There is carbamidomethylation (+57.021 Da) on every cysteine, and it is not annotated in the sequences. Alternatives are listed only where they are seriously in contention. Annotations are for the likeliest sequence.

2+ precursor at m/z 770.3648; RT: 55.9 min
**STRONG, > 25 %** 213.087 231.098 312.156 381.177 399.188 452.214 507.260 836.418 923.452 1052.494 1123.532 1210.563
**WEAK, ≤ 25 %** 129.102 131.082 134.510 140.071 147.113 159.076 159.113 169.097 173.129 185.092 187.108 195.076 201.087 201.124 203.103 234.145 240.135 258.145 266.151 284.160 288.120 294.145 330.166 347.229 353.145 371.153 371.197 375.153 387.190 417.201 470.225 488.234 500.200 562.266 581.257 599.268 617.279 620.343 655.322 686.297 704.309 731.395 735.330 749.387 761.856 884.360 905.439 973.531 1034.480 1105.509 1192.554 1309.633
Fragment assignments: 147.113 = y1 +K, 234.145 = y2 +S, 347.229 = y3 +L, 507.260 = y4 +C, 620.343 = y5 +I, 749.387 = y6 +E, 836.418 = y7 +S, 923.452 = y8 +S, 1052.494 = y9 +E, 1123.532 = y10 +A, 562.266 = y10^2+, 1210.563 = y11 +S, 1309.633 = y12 +V, 655.322 = y12^2+, 231.098 = b2 +ET, 330.166 = b3 +V, 417.201 = b4 +S, 488.234 = b5 +A, 617.279 = b6 +E, 704.309 = b7 +S, 129.102 = y1-18, 905.439 = y8-18, 1034.480 = y9-18, 1192.554 = y11-18, 213.087 = b2-18, 312.156 = b3-18, 399.188 = b4-18, 470.225 = b5-18, 599.268 = b6-18, 686.297 = b7-18, 203.103 = a2, 761.856 = parent-17^2+, 131.082 = int. SA-28, 159.076 = int. SA, 159.113 = int. VS-28, 169.097 = int. VS-18, 173.129 = int. TV-28, 187.108 = int. VS, 201.087 = int. AE, 201.124 = int. TV, 240.135 = int. VSA-18, 258.145 = int. VSA, 288.120 = int. SAE, 375.153 = int. SAES, 387.190 = int. VSAE
Putative peptide: ETVSAESSEICLSK (confidence 99%)
Mods: only the fixed ones
Formula: C62H106N16O27S
Calculated mass: 1538.7134 Da
Explained intensity: 84%
Cleavages seen: 12 of 13
From protein: Pyruvate kinase (WBGene00108891, A0A2A6BV53)
Species: Pristionchus pacificus
Order not shown by the fragments: E1-T2

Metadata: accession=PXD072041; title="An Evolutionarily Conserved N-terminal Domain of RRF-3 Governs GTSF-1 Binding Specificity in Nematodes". Species listed for the study: Caenorhabditis briggsae and Pristionchus pacificus. Proteins were subjected to digestion with trypsin. The peptide ions were fragmented by HCD; the mass spectrometer was Q Exactive Plus.